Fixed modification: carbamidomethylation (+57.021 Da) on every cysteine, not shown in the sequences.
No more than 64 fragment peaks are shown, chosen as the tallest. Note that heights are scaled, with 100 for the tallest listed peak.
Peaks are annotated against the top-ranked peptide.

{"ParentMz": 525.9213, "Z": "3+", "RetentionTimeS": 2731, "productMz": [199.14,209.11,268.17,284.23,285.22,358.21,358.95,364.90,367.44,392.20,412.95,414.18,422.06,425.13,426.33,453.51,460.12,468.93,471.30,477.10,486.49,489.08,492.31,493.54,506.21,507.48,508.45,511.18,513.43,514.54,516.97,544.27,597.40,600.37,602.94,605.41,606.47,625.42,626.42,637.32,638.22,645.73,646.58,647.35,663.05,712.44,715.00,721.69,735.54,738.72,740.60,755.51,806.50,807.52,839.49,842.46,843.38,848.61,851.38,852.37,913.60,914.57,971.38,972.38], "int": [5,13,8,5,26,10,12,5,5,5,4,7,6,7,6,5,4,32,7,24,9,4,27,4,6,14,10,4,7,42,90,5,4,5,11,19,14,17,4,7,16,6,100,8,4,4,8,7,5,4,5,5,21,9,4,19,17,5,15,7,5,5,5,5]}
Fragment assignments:
- 284.23: y2
- 285.22: b2
- 367.44: y6^2
- 471.30: b3
- 477.10: y11^3 or b7-H2O^2
- 486.49: b7^2
- 492.31: y4
- 600.37: b4
- 605.41: y5
- 646.58: y10^2
- 712.44: b11^2
- 715.00: y11^2
- 848.61: y7
- 971.38: b7
Peptide candidates:
- FHWEQDQIAHMK(+6.02) (99%)
Chemical formula: C65[13C]6H100N20O19S
Precursor error: +1.6 ppm
Matched intensity: 32%
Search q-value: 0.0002
Observed mass: 1574.742 Da
Order not shown by the fragments: A9-H10

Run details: Biological source: Mus musculus. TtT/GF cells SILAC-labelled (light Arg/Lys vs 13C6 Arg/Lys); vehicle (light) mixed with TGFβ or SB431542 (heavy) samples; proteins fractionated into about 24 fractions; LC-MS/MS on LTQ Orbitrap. Digestion of the proteins employed trypsin. Instrument: LTQ Orbitrap. Fragment m/z values are accurate only to about 0.5.